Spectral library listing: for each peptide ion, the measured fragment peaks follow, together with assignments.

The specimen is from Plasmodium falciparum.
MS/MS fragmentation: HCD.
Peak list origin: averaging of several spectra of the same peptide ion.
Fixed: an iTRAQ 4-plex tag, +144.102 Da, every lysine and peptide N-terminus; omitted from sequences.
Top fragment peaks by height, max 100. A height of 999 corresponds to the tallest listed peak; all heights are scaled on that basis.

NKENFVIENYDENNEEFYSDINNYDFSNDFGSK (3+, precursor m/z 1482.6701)
110.07 183
136.08 320 imm. Y
138.06 68
145.11 315 intact tag
175.12 212
184.07 73 int(SN-H2O)
198.09 68
200.14 78 int(IN-CO)
201.12 99 int(DI-CO)
202.08 71 int(SN)
212.07 117
212.10 140
213.09 67
216.10 137 int(EN-CO)
226.08 145 int(EN-H2O)
226.12 68
228.14 214 int(IN)
228.18 150
229.09 244 int(NN)
229.12 93 int(DI)
230.08 80 int(ND)
234.11 74
239.11 66
240.10 109
243.13 79 int(IE)
244.09 203 int(EN)
245.08 79 int(DE)
257.13 116
263.10 80 int(DF)
278.11 96 int(NY)
283.14 93
291.22 999 y1
316.21 97
318.11 72
327.13 92
341.11 70
341.15 105
344.16 99
355.16 98
357.18 128 int(IEN)
358.14 76 int(ENN)
370.14 99
378.25 249 y2
387.17 95
387.72 99 b4(2+)
395.25 77
402.25 163 int(KE)
405.26 105
420.26 238
435.27 377 y3
447.26 158
461.26 319 b5(2+)
470.15 70
472.22 117
496.79 102
510.79 356 b6(2+)
531.35 92 b2
532.25 145
533.34 250
563.42 105
565.31 255 y4-NH3
567.30 154
567.34 68 b7(2+)
568.78 97
582.34 657 y4
614.23 70
631.86 138 b8(2+)
646.29 91
646.43 72
653.83 92
660.39 157 b3
681.35 198
688.88 91 b9(2+)
697.37 163 y5
760.34 138
765.39 125
774.44 329 b4
782.40 125
811.42 114 y6
827.93 92 b11(2+)
893.51 308 a5
898.44 259 y7
918.44 130
920.51 83
921.51 534 b5
991.57 86
992.58 134 a6
1008.48 88
1020.58 508 b6
1045.51 210 y8
1046.53 83 y8 isotope
1082.53 90
1117.54 77
1133.66 187 b7
1136.55 127
1160.54 122 y9
1249.64 117
1262.70 82 b8
1377.74 70
1549.78 67
Match confidence: confident

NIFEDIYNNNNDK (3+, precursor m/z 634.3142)
101.07 29
102.06 55 imm. E
104.05 18
110.07 48
129.10 63
130.05 20
130.09 32
133.06 41
133.09 40
136.08 867 imm. Y
145.11 166 intact tag
147.11 36
159.09 21
166.09 17
167.05 18
173.13 30
175.12 26
183.11 30
183.15 16
184.07 58
185.06 25
195.04 33
197.13 16
199.07 20
200.14 41
201.12 58 int(DI-CO)
202.08 28 int(ND-CO)
212.07 93
212.10 21
215.14 21
216.10 25
226.08 24
226.12 22
227.07 38 int(ED-H2O)
228.14 45
228.18 84
229.09 79 int(NN)
229.12 22 int(DI)
230.08 55 int(ND)
231.16 22 a1
233.09 26
244.09 41
245.08 35 int(ED)
246.19 19
249.16 16
258.20 39
259.15 212 b1
261.09 19
261.16 35 int(IF)
278.11 59 int(YN)
280.13 16
289.21 22
291.22 644 y1
301.20 25
309.08 29
326.11 25
344.24 60 a2
371.21 17
372.24 262 b2
375.13 21
378.25 36
388.23 49 y2-H2O
392.15 27 int(FED)
402.25 30
404.30 37
405.26 44
406.24 143 y2
420.26 31
438.29 37
486.23 33
491.31 62 a3
502.28 44 b3-NH3
503.26 46 y3-NH3
518.35 17
519.31 183 b3
520.28 136 y3
600.28 32
617.30 56 y4-NH3
620.36 17 a4
648.35 163 b4
714.32 26
729.39 189
731.35 58 y5-NH3
745.37 28 b5-H2O
748.37 86 y5
761.38 47
762.38 48
763.38 999 b5
765.39 76
811.34 21
828.37 48
845.39 81 y6-NH3
848.47 44 a6
862.42 77 y6
873.39 24
876.46 162 b6
991.43 29
1008.46 37 y7-NH3
1025.48 23 y7
1039.53 21 b7
Match confidence: confident

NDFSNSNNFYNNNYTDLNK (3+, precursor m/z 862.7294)
110.07 241
127.09 58
129.10 85
133.06 41
136.08 904 imm. Y
145.11 372 intact tag
157.06 49
167.05 53
175.12 105
183.11 46
184.07 185 int(SN-H2O)
185.06 59
195.04 65
200.14 78 int(LN-CO)
201.10 55 int(NN-CO)
201.12 65
202.08 170 int(SN)
211.08 40
212.07 214
212.10 45
216.10 58
217.08 50 int(TD)
226.08 70
226.12 66
228.14 81 int(LN)
228.18 205
229.09 321 int(NN)
230.08 111
233.09 66
234.12 60 int(NF-CO)
244.09 96
246.19 41
250.12 67 int(YN-CO)
259.15 177 b1
261.09 46
262.12 44 int(NF)
278.11 121 int(YN)
281.09 54
283.14 74
291.22 999 y1
298.12 47 int(NSN-H2O)
299.10 86
301.20 62
309.08 77
316.13 50 int(NSN)
326.11 95
343.14 69 int(NNN)
344.12 42
374.18 531 b2
375.13 52
388.23 168 y2-NH3
388.27 58
392.16 65 int(YNN)
404.30 161
405.26 655 y2
444.15 46
461.71 48
472.15 46
489.18 54
493.26 133 a3
501.32 43 y3-NH3
502.20 58
506.20 42 int(YNNN)
510.71 109
518.34 536 y3
519.23 96
521.25 361 b3
570.25 46
580.29 48 a4
584.25 55
590.27 164 b4-H2O
592.76 120
608.28 210 b4
616.35 43 y4-NH3
633.37 289 y4
694.33 41 a5
704.32 83 b5-H2O
716.41 52 y5-H2O
717.40 44 y5-NH3
722.33 307 b5
734.42 394 y5
781.37 51 a6
791.35 116 b6-H2O
809.36 151 b6
897.49 178 y6
905.39 70 b7-H2O
906.38 62 b7-NH3
923.40 196 b7
994.51 40 y7-NH3
1009.45 67 a8
1011.53 86 y7
1020.42 120 b8-NH3
1037.45 297 b8
1108.55 41 y8-NH3
1125.58 46 y8
1139.49 47
1167.49 55 b9-NH3
1184.51 95 b9
1222.59 60 y9-NH3
1239.62 62 y9
Match confidence: confident